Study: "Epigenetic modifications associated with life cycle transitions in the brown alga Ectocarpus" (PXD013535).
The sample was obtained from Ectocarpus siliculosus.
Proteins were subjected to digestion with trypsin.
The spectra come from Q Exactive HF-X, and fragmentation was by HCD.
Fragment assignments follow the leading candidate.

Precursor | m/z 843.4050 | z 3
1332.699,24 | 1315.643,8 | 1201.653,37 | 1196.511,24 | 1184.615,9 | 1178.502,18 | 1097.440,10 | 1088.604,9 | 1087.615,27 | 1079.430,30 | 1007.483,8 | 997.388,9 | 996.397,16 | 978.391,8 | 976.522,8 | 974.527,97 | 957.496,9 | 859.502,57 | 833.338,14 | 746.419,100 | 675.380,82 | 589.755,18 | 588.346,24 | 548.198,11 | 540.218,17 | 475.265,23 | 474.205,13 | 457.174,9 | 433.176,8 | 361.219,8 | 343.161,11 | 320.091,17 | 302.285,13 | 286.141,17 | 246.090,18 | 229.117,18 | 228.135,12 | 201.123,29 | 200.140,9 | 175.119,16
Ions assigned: y1 at 175.119 | y3 at 361.219 | y4 at 475.265 | y5 at 588.346 | y6 at 675.380 | y7 at 746.419 | y8 at 859.502 | y9 at 974.527 | y10 at 1087.615 | y11 at 1201.653 | y12 at 1332.699 | b2 at 229.117 | b3 at 286.141 | b4 at 433.176 | b5 at 548.198 | b8 at 833.338 | b9 at 996.397 | b10 at 1097.440 | b11 at 1196.511 | y9-NH3 at 957.496 | y11-NH3 at 1184.615 | b9-H2O at 978.391 | b10-H2O at 1079.430 | b11-H2O at 1178.502 | a2 at 201.123 | internal NL-CO at 200.140 | internal NL at 228.135 | internal MN at 246.090 | internal GM[+15.9949]D at 320.091 | internal NLD at 343.161 | internal MNLD at 474.205
Possible peptides:
- DLGM[+15.9949]DPSTYTVMNLDLASLNSVR | very high
Modified residues: oxidation on M4; Elemental formula: C106H174N28O39S2; Intensity explained: 89%; Cleavages seen: 18 of 22; Species: Ectocarpus siliculosus; Residues whose order the peaks leave open: D1-L2, P6-T8, S21-V22